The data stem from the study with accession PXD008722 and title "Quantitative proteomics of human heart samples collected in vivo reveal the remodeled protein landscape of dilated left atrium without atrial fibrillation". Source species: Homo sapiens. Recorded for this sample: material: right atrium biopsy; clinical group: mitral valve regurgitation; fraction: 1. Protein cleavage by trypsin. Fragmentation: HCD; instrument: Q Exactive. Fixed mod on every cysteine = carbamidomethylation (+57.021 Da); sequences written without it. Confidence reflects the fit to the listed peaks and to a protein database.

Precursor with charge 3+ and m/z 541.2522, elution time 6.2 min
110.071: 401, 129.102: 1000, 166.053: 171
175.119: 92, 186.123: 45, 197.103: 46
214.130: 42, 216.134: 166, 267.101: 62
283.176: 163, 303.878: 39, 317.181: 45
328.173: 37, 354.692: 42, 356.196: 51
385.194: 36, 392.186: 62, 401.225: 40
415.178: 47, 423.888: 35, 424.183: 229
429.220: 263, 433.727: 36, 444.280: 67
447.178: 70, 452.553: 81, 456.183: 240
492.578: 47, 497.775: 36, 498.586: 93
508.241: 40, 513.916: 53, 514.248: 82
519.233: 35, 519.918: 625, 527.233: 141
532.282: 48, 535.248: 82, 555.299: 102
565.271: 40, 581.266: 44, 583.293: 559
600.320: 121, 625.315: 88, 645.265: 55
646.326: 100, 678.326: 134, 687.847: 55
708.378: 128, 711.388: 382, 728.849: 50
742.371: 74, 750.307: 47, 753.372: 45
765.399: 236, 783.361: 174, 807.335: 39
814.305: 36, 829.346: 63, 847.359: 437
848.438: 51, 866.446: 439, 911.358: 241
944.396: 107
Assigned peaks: 166.053 (y1), 267.101 (y2), 814.305 (y6), 911.358 (y7), 456.183 (y7^2), 214.130 (b2), 328.173 (b3), 429.220 (b4), 583.293 (b6), 711.388 (b7), 356.196 (b7^2), 678.326 (b12^2), 728.849 (b13^2), 750.307 (y6-64), 847.359 (y7-64), 424.183 (y7-64^2), 447.178 (y7-18^2), 197.103 (b2-17), 401.225 (a4), 555.299 (a6), 519.918 (parent-64^3), 535.248 (parent-18^3), 283.176 (int PGK), 645.265 (int PM[Oxidation]RED)
Leading candidate: GRNTPGKPM[Oxidation]REDTM[Oxidation] - secure, 99%
PTMs: oxidation on M9 and oxidation on M14 | Molecular formula: C63H108N22O24S2 | Mass error: -0.0 ppm | Bonds covered: 8 of 13 | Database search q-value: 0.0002 | Measured neutral mass: 1620.735 Da